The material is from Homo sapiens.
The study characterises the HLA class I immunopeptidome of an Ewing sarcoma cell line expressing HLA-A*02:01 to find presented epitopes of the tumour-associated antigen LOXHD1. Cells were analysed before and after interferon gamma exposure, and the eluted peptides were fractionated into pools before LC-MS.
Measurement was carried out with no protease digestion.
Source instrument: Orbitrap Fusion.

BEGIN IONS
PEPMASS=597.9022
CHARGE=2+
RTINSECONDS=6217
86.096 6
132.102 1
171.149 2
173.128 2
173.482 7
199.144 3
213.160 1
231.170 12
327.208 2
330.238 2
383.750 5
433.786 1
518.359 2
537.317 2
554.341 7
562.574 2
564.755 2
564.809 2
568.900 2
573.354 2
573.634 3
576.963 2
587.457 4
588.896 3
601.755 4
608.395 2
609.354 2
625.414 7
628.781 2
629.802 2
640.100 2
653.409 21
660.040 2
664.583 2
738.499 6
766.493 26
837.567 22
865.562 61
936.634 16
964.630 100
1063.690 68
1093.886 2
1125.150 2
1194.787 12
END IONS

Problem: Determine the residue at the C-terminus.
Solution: Leucine or isoleucine, written L/I.

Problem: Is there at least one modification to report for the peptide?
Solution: No modifications to list.

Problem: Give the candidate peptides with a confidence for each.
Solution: RLLGNVLVVVL [high, 99%]

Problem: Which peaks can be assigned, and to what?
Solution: 86.096: L/I immonium, 132.102: y1, 171.149: internal VV-CO, 199.144: internal VV, 213.160: y2-H2O, 231.170: y2, 327.208: b6++, 330.238: y3, 383.750: b7++, 537.317: b5-NH3, 554.341: b5, 588.896: parent-H2O++, 625.414: a6, 653.409: b6, 738.499: a7, 766.493: b7, 837.567: a8, 865.562: b8, 936.634: a9, 964.630: b9, 1063.690: b10, 1194.787: parent

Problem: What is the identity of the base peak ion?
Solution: m/z 964.630 is assigned as b9, that is, the first 9 residues (RLLGNVLVV), charge 1+.

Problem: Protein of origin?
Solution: Hemoglobin fetal subunit beta (P02081, Bos taurus), residues 103 to 113.